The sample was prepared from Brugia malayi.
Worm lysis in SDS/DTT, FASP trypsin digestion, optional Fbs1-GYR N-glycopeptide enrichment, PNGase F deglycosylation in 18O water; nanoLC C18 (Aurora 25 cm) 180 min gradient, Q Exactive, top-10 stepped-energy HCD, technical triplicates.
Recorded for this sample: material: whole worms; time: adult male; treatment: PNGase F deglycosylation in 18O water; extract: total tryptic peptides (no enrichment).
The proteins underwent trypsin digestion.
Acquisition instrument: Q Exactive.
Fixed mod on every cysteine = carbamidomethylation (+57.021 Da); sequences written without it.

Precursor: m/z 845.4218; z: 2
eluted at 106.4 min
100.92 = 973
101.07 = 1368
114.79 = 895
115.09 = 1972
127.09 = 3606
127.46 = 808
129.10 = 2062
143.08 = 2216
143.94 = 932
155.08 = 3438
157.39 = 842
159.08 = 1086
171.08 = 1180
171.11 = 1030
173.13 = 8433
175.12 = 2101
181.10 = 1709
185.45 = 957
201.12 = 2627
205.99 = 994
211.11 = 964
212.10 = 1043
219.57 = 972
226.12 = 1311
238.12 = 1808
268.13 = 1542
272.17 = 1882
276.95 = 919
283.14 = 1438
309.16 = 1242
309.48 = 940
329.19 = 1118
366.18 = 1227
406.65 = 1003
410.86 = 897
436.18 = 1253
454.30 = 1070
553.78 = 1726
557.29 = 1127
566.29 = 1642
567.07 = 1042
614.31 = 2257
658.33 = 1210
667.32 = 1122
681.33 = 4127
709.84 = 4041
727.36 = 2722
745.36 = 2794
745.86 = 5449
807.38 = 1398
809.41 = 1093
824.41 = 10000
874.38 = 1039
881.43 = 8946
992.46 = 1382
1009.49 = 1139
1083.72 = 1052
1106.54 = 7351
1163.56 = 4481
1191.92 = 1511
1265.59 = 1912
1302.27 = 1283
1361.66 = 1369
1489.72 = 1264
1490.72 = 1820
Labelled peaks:
- 175.12: y1
- 272.17: y2
- 329.19: y3
- 557.29: y5
- 614.31: y6
- 727.36: y7
- 824.41: y8
- 881.43: y9
- 1009.49: y10
- 1106.54: y11
- 553.78: y11++
- 1163.56: y12
- 681.33: y14++
- 709.84: y15++
- 1489.72: y16
- 745.36: y16++
- 201.12: b2
- 809.41: b9
- 1361.66: b15
- 807.38: y8-NH3
- 992.46: y10-NH3
- 566.29: b7-H2O
- 173.13: a2
- 127.09: GP-CO internal
- 143.08: P(ox)G-CO internal
- 155.08: GP internal
- 159.08: TG internal
- 171.08: P(ox)G internal
- 171.11: VA internal
- 211.11: PP(ox) internal
- 226.12: PQ internal
- 268.13: GPP(ox) internal
- 283.14: GPQ internal
- 101.07: Imm-Q
- 1490.72: y16 iso1
Candidates, best first:
#1 TVAGPTGPQGPP(ox)GPMGPR | more likely than not, 70%
#2 TVAGPTGPQGPPGPM(ox)GPR | less likely, 25%
Positional isomers that this scan does not fully resolve.
Protein match: Collagenase NC10 and Endostatin family protein (Bm8092, A0A4E9FM88)
Location: 539-556
Precursor neutral mass: 1688.829 Da